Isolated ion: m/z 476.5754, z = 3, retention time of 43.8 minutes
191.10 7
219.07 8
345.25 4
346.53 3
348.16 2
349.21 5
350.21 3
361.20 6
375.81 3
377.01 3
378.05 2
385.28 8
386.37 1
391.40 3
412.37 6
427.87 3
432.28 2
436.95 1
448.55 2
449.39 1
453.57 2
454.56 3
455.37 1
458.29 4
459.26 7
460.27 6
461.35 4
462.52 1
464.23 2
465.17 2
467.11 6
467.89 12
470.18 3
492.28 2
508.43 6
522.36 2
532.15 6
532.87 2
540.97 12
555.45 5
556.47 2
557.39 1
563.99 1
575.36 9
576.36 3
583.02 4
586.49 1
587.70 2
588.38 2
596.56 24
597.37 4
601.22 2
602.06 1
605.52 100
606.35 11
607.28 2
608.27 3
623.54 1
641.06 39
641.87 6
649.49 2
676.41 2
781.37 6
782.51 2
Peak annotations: 385.28 y(3) +PIR | 555.45 y(5) +GI | 412.37 y(7)++ +MH | 540.97 y(9)++ +QE | 605.52 y(10)++ +E | 641.06 y(11)++ +A | 219.07 b(2) +FA | 467.89 y(8)-H2O++ | 596.56 y(10)-H2O++ | 458.29 b(4)-H2O | 459.26 b(4)-NH3 | 191.10 a(2) | 386.37 y(3) iso1 | 556.47 y(5) iso1
Suggested sequence: FAEQEMHGIPIR
Probability: 0.99
Modifications: none | Chemical formula: C63H98N18O18S | Precursor mass error: +1.2 ppm | Bonds covered: 6 of 11 | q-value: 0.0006 | Precursor neutral mass: 1426.704 Da

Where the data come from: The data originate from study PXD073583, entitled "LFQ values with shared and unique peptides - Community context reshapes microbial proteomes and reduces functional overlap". The sample: medium: YCFA medium. Peptides were produced with trypsin as the protease. How were the ions fragmented? By CID. Fragment tolerance: 0.5 m/z.